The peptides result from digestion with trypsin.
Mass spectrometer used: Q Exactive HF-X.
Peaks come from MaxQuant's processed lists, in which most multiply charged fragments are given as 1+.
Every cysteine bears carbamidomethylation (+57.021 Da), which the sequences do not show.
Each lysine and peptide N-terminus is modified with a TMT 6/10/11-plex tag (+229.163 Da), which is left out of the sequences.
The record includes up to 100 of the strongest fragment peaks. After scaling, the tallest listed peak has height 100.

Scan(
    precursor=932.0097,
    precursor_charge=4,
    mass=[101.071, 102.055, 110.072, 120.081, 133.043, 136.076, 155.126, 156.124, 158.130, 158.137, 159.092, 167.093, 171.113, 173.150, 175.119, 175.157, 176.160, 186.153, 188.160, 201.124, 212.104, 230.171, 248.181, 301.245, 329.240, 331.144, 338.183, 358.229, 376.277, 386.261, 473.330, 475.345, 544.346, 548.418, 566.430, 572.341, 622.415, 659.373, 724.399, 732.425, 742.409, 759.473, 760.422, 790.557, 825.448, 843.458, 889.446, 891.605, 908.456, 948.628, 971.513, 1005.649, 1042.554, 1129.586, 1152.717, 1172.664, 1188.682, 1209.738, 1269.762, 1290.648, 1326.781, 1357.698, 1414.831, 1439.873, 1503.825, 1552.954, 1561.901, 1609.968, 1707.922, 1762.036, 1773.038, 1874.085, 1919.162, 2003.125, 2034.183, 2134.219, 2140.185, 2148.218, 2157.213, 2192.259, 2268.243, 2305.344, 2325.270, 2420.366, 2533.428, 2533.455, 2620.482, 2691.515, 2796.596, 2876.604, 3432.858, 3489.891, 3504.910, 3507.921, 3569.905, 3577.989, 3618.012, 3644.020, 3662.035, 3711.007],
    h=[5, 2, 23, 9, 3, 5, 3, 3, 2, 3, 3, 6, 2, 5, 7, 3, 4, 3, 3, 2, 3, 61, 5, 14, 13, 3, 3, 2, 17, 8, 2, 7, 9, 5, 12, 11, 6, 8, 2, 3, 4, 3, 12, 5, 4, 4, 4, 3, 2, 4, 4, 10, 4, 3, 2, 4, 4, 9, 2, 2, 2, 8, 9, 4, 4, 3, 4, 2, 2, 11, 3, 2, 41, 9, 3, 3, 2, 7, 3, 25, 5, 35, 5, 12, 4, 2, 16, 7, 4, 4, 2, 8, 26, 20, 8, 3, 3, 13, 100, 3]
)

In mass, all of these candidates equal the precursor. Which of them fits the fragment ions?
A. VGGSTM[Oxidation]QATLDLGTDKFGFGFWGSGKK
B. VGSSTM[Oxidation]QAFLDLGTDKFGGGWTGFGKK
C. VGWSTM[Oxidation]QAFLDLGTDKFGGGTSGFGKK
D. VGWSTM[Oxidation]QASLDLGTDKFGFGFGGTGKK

D fits best.

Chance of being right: 99%
Peak annotations: 101.071 (imm Q); 120.081 (imm F); 159.092 (imm W); 230.171 (intact tag); 301.245 (a1); 329.240 (b1); 376.277 (y1); 386.261 (b2); 544.346 (a3); 572.341 (b3); 659.373 (b4); 732.425 (a5); 742.409 (b5-H2O); 760.422 (b5); 790.557 (y3); 843.458 (b6-CH4SO); 889.446 (b6-H2O); 891.605 (y4); 948.628 (y5); 971.513 (b7-CH4SO); 1005.649 (y6); 1042.554 (b8-CH4SO); 1129.586 (b9-CH4SO); 1152.717 (y7); 1209.738 (y8); 1357.698 (b11-CH4SO); 2134.219 (y14)